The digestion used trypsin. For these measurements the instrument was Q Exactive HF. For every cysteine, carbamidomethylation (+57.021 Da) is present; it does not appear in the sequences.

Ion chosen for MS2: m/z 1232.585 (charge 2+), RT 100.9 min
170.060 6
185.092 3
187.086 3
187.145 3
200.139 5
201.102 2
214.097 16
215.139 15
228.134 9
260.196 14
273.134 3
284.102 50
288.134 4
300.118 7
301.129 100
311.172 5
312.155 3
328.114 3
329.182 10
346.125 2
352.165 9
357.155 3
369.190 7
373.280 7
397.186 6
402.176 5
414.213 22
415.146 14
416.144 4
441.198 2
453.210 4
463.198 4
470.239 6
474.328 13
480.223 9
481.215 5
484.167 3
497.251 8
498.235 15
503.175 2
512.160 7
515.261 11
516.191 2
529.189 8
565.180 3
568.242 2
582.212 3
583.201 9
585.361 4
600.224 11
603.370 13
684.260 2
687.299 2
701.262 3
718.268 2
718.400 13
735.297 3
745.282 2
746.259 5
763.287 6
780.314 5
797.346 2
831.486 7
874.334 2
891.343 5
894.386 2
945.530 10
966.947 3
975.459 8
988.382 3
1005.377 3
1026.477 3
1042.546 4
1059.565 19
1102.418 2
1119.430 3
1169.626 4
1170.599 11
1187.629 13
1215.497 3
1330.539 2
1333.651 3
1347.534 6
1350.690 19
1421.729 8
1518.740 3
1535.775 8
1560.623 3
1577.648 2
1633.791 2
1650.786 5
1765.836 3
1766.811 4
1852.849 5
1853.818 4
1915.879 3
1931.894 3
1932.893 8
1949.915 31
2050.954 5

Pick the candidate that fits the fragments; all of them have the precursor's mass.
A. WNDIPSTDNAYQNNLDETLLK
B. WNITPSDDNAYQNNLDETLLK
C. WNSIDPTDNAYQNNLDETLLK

Option: B; peptide: WNITPSDDNAYQNNLDETLLK.

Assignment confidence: 99%
Ions assigned:
b2	301.129
b2-NH3	284.102
y17	1949.915
b3	414.213
y11	1350.690
y9	1059.565
b4-NH3	498.235
int(IT)	215.139
y2	260.196
int(PSDD)	415.146
y5	603.370
y6	718.400
y4	474.328
y10	1187.629
b4	515.261
y10-NH3	1170.599
int(PSDDNA)	600.224
y8	945.530
int(NIT)	329.182
int(NI)	228.134
b4-H2O	497.251
y12	1421.729
y17 2+	975.459
int(PSDDN)	529.189
y17-NH3	1932.893
y13	1535.775
y3	373.280
y7	831.486
int(PSD)	300.118
b3-NH3	397.186
int(QNNL)	470.239
y14	1650.786
int(NIT-H2O)	311.172
int(NI-CO)	200.139
y18	2050.954
y16	1852.849
int(DDNA)	416.144
y9-NH3	1042.546
y5-H2O	585.361
y10-H2O	1169.626
y17-NH3 2+	966.947
a2	273.134
y17-H2O	1931.894
int(QNN)	357.155
int(DET-H2O)	328.114
y15	1765.836
int(IT-CO)	187.145
y11-NH3	1333.651
y13-NH3	1518.740
int(PS)	185.092
int(DET)	346.125
b7-NH3	797.346